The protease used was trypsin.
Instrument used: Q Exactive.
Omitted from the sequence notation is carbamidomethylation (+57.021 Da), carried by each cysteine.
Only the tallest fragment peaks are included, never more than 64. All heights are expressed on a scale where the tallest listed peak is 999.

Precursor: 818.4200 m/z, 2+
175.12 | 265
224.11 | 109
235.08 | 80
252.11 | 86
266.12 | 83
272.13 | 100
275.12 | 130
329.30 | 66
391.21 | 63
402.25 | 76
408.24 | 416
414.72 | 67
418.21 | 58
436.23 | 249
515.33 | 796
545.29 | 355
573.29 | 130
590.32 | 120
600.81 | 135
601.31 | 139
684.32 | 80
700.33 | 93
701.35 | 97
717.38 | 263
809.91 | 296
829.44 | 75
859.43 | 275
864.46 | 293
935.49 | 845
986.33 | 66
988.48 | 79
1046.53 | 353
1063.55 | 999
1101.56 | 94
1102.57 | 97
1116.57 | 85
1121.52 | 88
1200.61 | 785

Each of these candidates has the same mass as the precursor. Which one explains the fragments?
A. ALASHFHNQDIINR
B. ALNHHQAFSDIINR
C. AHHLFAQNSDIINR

Answer: B (ALNHHQAFSDIINR).

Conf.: very high
Peaks accounted for: 175.12 -> y1, 224.11 -> NH-CO internal, 252.11 -> NH internal, 266.12 -> HQ internal, 272.13 -> y2-NH3, 275.12 -> HH internal, 402.25 -> y3, 408.24 -> a4, 418.21 -> b4-H2O, 436.23 -> b4, 515.33 -> y4, 545.29 -> a5, 573.29 -> b5, 600.81 -> y10++, 601.31 -> y10++ isotope, 684.32 -> b6-NH3, 701.35 -> b6, 717.38 -> y6, 809.91 -> precursor-NH3++, 864.46 -> y7, 935.49 -> y8, 988.48 -> b9-H2O, 1046.53 -> y9-NH3, 1063.55 -> y9, 1121.52 -> b10, 1200.61 -> y10